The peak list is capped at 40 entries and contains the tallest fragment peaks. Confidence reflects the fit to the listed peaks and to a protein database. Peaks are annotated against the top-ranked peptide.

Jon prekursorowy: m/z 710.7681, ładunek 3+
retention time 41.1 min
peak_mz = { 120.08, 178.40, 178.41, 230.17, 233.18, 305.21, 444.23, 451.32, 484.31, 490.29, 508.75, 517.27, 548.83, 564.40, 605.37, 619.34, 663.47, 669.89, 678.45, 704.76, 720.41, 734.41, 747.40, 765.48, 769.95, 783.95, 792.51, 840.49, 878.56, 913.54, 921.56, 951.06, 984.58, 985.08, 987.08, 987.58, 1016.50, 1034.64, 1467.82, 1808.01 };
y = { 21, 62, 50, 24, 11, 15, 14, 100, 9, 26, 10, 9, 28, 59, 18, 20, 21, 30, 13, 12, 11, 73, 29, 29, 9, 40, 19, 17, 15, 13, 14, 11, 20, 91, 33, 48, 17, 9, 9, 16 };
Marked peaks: y1 at 451.32, y2 at 564.40, y3 at 663.47, y4 at 792.51, y5 at 921.56, y6 at 1034.64, b3++ at 484.31, b4++ at 548.83, b5++ at 605.37, b6++ at 669.89, b7 at 1467.82, b7++ at 734.41, b8++ at 783.95, b9++ at 840.49, precursor-H2O+++ at 704.76, tag ion at 305.21
Best candidate: [TMTpro]-TK[TMTpro]EELEEVIK[TMTpro]
Estimated probability: 99%
Modifications: a TMTpro tag on the N-terminus, a TMTpro tag on K2 and a TMTpro tag on K10; Elemental formula: C77[13C]21H167N15[15N]6O29; Precursor mass error: +2.8 ppm; Explained intensity: 44%; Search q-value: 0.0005; Organism: Homo sapiens; Precursor neutral mass: 2129.282 Da; Termini: one end was not made by the enzyme; Order not fixed by the main ion series: T1-E3

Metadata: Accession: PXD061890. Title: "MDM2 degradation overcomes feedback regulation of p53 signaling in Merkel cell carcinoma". In terms of species, the sample is from Homo sapiens. Digested with trypsin. MS2 spectra: HCD, acquired on Orbitrap Fusion Lumos.